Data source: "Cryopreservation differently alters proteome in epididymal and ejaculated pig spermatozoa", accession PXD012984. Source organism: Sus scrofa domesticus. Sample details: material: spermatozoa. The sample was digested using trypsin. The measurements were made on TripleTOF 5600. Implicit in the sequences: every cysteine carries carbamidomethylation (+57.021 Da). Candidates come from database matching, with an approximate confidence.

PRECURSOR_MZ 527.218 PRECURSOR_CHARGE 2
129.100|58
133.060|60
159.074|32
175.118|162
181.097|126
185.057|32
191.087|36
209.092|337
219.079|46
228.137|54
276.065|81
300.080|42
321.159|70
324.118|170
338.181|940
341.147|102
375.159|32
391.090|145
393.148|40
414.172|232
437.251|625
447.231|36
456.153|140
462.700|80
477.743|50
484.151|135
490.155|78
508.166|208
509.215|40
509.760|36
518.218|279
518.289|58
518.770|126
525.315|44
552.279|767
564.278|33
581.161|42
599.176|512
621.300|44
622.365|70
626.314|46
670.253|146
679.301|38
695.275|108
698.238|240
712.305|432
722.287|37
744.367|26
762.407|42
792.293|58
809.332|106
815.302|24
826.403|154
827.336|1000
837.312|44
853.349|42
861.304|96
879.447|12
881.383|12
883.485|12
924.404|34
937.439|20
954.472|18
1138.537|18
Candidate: EPDCDVYR
Probability correct: 0.99
Mods: only the fixed ones
Molecular formula: C43H64N12O17S
Monoisotopic mass: 1052.4233 Da
Intensity explained: 73%
Bond coverage: 7 of 7
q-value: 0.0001
Neutral mass: 1052.421 Da
Residues whose order the peaks leave open: none
Marked peaks: 175.12 [y1+ +R], 338.18 [y2+ +Y], 437.25 [y3+ +V], 552.28 [y4+ +D], 712.31 [y5+ +C], 827.34 [y6+ +D], 414.17 [y6++], 924.40 [y7+ +P], 462.70 [y7++], 321.16 [y2-NH3+], 695.28 [y5-NH3+], 809.33 [y6-H2O+], 209.09 [b2-H2O+], 324.12 [b3-H2O+], 484.15 [b4-H2O+], 599.18 [b5-H2O+], 698.24 [b6-H2O+], 861.30 [b7-H2O+], 518.22 [precursor-H2O++], 276.07 [internal DC], 391.09 [internal DCD]